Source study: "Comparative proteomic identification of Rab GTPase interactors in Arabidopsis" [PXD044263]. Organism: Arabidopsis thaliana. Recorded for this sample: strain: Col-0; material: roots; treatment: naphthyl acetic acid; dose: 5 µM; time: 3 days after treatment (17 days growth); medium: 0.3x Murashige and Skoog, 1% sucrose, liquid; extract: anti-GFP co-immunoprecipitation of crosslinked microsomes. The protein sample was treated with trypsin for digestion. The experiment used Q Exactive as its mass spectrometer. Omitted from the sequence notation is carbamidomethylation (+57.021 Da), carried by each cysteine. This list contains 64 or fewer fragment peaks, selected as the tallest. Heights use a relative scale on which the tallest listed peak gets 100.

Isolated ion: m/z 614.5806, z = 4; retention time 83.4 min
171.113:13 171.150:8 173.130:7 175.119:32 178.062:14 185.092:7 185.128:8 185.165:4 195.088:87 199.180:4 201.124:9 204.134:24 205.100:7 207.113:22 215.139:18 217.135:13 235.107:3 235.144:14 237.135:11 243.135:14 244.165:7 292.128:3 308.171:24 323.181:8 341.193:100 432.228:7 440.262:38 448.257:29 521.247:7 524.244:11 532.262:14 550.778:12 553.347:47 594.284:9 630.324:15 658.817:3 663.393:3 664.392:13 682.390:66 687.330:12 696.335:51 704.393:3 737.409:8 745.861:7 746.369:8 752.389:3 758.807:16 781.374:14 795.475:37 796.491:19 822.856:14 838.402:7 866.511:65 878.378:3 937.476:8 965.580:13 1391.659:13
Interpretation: GHLTDKADVYSFGVVALEIVHGK
Conf.: 0.99
Lower-ranked matches: none in contention
Mods: none
Chemical formula: C112H175N29O33
Bond coverage: 16 of 22
Measured neutral mass: 2454.293 Da
Assignments:
171.113 13 int. VA
171.150 8 ?
173.130 7 ?
175.119 32 ?
178.062 14 ?
185.092 7 ?
185.128 8 int. AL
185.165 4 ?
195.088 87 b2
199.180 4 ?
201.124 9 ?
204.134 24 y2
205.100 7 ?
207.113 22 int. SF-CO
215.139 18 int. LT
217.135 13 ?
235.107 3 int. SF
235.144 14 ?
237.135 11 int. VH
243.135 14 int. LE
244.165 7 ?
292.128 3 int. SFG
308.171 24 b3
323.181 8 y3-H2O
341.193 100 y3
432.228 7 ?
440.262 38 y4
448.257 29 ?
521.247 7 ?
524.244 11 b5
532.262 14 ?
550.778 12 b10(2+)
553.347 47 y5
594.284 9 b11(2+)
630.324 15 ?
658.817 3 b12-H2O(2+)
663.393 3 ?
664.392 13 ?
682.390 66 y6
687.330 12 b13-H2O(2+)
696.335 51 b13(2+)
704.393 3 ?
737.409 8 ?
745.861 7 b14(2+)
746.369 8 b14(2+)+i
752.389 3 ?
758.807 16 ?
781.374 14 ?
795.475 37 y7
796.491 19 ?
822.856 14 ?
838.402 7 b8
866.511 65 y8
878.378 3 ?
937.476 8 b9
965.580 13 y9
1391.659 13 b13